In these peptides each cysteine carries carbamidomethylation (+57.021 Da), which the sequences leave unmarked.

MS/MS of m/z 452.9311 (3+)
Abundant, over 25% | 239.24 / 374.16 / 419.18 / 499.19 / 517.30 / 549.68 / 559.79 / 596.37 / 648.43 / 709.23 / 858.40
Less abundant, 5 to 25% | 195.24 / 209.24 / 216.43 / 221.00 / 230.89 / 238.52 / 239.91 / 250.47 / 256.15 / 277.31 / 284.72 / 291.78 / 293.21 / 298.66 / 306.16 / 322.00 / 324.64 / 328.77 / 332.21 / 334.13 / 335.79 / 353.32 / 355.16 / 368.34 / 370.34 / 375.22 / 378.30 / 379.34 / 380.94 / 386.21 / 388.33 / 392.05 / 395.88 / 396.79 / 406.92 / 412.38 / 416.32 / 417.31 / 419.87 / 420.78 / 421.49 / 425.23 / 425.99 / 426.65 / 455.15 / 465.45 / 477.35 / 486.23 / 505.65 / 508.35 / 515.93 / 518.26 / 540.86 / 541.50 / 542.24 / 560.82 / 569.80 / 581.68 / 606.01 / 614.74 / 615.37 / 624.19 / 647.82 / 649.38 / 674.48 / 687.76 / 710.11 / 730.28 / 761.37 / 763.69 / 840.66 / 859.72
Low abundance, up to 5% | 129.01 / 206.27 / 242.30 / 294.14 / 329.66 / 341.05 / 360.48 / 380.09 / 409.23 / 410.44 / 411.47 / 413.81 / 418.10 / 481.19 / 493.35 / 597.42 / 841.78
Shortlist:
* THFLPLMEKLK 99%
Calculated mass: 1355.7635 Da | Precursor mass error: +5.8 ppm | Cleavages seen: 9 of 10 | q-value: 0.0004 | From protein: Ryanodine receptor 2 (Ryr2, E9Q401) | Taxon: Mus musculus | Precursor neutral mass: 1355.771 Da
Annotation: y5 (648.43), y9++ (559.79), b4 (499.19), b6 (709.23), b5 (596.37), y7 (858.40), b9++ (549.68), b2 (239.24), y4 (517.30), b5++ (298.66), b7++ or y7-H2O++ (420.78), b10++ (606.01), y3 (388.33), b6++ (355.16), b3 (386.21), y5++ or y8+++ (324.64), y8++ (486.23), y5 13C (649.38), b6 13C (710.11), y6 (761.37), y4 13C (518.26), b5 13C (597.42)

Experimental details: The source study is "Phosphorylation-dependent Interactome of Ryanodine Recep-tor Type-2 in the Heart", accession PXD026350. The specimen is from Mus musculus. Experimental condition: material: heart ventricle lysate. Protease for the digest: trypsin. Peptides were fragmented with CID and the spectra were recorded on LTQ Orbitrap Discovery. The fragment scans are low resolution (about ±0.5 m/z).